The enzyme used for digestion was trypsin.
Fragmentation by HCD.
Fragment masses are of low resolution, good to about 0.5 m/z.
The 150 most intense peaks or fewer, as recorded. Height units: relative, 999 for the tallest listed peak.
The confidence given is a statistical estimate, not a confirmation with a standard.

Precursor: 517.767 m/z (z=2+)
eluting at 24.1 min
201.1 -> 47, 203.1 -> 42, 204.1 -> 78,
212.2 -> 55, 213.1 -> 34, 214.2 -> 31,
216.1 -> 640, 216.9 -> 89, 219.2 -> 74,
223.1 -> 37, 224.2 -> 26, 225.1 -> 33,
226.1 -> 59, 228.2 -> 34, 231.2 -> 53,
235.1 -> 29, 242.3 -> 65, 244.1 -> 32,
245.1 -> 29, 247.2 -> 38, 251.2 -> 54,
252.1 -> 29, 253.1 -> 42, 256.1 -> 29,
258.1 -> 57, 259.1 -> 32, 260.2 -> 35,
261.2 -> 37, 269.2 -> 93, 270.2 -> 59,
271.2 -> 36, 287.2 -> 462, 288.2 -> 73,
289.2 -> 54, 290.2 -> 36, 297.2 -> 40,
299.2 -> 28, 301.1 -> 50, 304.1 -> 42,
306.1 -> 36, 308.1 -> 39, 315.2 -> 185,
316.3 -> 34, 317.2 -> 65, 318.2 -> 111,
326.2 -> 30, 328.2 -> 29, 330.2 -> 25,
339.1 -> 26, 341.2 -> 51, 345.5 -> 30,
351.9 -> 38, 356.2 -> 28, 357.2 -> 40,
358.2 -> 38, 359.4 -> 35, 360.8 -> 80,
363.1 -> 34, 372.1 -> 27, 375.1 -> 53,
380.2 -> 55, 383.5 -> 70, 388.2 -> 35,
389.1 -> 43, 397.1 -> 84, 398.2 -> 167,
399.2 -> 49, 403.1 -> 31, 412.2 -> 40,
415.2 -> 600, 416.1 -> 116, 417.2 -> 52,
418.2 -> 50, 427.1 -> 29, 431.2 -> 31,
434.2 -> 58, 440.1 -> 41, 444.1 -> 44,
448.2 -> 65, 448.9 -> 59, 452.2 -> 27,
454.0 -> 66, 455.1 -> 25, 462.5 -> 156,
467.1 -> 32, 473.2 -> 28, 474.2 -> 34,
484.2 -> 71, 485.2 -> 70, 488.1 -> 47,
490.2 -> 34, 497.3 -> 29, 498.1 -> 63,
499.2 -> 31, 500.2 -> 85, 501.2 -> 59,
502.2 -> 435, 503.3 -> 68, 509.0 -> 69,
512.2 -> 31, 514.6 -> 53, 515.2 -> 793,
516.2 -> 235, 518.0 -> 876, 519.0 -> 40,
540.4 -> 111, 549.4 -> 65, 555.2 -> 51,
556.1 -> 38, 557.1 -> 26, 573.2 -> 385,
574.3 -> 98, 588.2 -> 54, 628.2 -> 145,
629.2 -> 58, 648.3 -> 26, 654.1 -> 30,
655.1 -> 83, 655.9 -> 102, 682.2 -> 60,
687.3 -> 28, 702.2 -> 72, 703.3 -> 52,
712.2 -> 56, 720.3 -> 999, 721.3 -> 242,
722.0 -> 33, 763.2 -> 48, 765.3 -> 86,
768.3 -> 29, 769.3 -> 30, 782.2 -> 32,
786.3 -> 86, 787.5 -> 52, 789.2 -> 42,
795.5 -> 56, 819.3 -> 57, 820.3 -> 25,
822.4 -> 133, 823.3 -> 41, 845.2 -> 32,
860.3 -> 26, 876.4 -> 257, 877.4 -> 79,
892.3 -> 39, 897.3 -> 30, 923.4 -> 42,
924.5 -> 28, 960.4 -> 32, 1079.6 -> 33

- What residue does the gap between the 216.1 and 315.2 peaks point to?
  The interval measures 99.1 and matches valine (V), residue mass 99.1.

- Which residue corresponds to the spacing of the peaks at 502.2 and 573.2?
  A difference of 71.0 is observed; it matches alanine (A), residue mass 71.0.

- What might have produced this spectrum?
  SAGVFASPNGK, probability 0.99

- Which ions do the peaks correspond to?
  204.1 (y(2)) | 318.2 (y(3)) | 415.2 (y(4)) | 502.2 (y(5)) | 573.2 (y(6)) | 287.2 (y(6) 2+) | 720.3 (y(7)) | 876.4 (y(9)) | 216.1 (b(3)) | 315.2 (b(4)) | 397.1 (y(4)-H2O) | 398.2 (y(4)-NH3) | 515.2 (b(6)-H2O) | 399.2 (y(4)-NH3 13C) | 416.1 (y(4) 13C) | 503.3 (y(5) 13C) | 516.2 (b(6)-H2O 13C) | 574.3 (y(6) 13C) | 721.3 (y(7) 13C) | 877.4 (y(9) 13C)

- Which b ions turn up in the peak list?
  b3 and b4.

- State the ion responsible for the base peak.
  For m/z 720.3, the assignment is y(7): the last 7 residues (FASPNGK), charge 1+.

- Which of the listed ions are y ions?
  y2, y3, y4, y5, y6, y7 and y9.

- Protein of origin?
  Protein-arginine-phosphatase (ywlE, P39155), residues 36 to 46.